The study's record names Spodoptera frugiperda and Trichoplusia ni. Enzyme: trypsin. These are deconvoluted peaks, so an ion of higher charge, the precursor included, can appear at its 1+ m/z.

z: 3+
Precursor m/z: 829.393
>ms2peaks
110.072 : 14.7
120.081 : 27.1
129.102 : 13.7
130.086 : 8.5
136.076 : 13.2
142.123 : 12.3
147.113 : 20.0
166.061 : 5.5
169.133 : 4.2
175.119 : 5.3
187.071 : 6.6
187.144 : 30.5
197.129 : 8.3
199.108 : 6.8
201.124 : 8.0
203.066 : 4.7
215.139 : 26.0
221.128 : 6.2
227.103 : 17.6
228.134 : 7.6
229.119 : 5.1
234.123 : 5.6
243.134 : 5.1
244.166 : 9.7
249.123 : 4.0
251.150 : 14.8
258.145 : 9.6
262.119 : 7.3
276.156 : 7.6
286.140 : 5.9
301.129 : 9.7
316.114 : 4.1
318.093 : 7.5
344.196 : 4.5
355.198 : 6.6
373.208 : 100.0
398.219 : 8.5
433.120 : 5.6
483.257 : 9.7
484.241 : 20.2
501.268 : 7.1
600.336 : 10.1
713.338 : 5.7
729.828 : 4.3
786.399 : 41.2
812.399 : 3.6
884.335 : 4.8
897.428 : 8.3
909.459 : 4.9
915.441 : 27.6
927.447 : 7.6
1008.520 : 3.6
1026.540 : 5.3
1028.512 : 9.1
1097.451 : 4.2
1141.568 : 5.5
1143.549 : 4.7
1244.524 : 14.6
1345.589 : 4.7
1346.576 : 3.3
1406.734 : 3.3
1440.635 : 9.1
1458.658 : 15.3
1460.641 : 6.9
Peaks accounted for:
- y(1)+ +K, 147.113
- y(2)+ +E, 276.156
- y(3)+ +P, 373.208
- y(4)+ +Q, 501.268
- y(5)+ +V, 600.336
- y(7)+ +GE, 786.399
- y(8)+ +E, 915.441
- y(10)+ +DL, 1143.549
- y(13)+ +DSD, 1460.641
- b(2)+ +IT, 215.139
- b(9)+, 1026.540
- b(10)+ +D, 1141.568
- b(13)+ +SDD, 1458.658
- b(13)++, 729.828
- y(1)-H2O+, 129.102
- y(1)-NH3+, 130.086
- y(2)-H2O+, 258.145
- y(3)-H2O+, 355.198
- y(4)-H2O+, 483.257
- y(4)-NH3+, 484.241
- y(8)-H2O+, 897.428
- b(2)-H2O+, 197.129
- b(3)-H2O+, 344.196
- b(8)-H2O+, 909.459
- b(9)-H2O+, 1008.520
- b(13)-H2O+, 1440.635
- a(2)+, 187.144
- internal EG, 187.071
- internal PE-CO, 199.108
- internal TV, 201.124
- internal DS, 203.066
- internal TF-CO, 221.128
- internal PE, 227.103
- internal VQ, 228.134
- internal DL, 229.119
- internal FN-CO, 234.123
- internal LE, 243.134
- internal TF, 249.123
- internal FN, 262.119
- internal GEV, 286.140
- internal EGE, 316.114
- internal DSD, 318.093
- internal DSDD, 433.120
- immonium H, 110.072
- immonium F, 120.081
Likeliest peptide: ITFNVNHTVDSDDLEGEVQPEK, 0.99
Share of listed intensity explained: 80%
Bond coverage: 12 of 21
Measured neutral mass: 2485.157 Da